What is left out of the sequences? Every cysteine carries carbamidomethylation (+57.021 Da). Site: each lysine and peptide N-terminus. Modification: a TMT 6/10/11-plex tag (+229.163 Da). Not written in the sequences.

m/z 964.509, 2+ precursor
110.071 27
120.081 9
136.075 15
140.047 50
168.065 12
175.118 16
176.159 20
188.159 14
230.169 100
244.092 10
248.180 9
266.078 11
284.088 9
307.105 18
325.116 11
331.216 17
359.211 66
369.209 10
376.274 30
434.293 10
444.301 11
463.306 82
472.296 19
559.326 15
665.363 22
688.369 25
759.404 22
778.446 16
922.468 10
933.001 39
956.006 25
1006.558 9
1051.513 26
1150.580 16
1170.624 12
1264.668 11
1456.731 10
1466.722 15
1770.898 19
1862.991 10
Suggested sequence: EISEAYEVLSDSK [90%]
Molecular formula: C79[13C]8H140N16[15N]2O30; Calculated monoisotopic mass: 1927.0192 Da; Explained intensity: 61%; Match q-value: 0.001; Neutral mass: 1927.003 Da
What each peak is:
136.075  imm Y
230.169  intact tag
331.216  a1
359.211  b1
376.274  y1
444.301  a2
463.306  y2
472.296  b2
559.326  b3
665.363  y4
688.369  b4
759.404  b5
778.446  y5
922.468  b6
956.006  precursor-NH3^2
1006.558  y7
1051.513  b7
1150.580  b8
1456.731  y11

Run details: The sample analysed here came from Nematostella vectensis. The sample: material: decellularized mesoglea (extracellular matrix). Digested with trypsin. Instrument used: Q Exactive.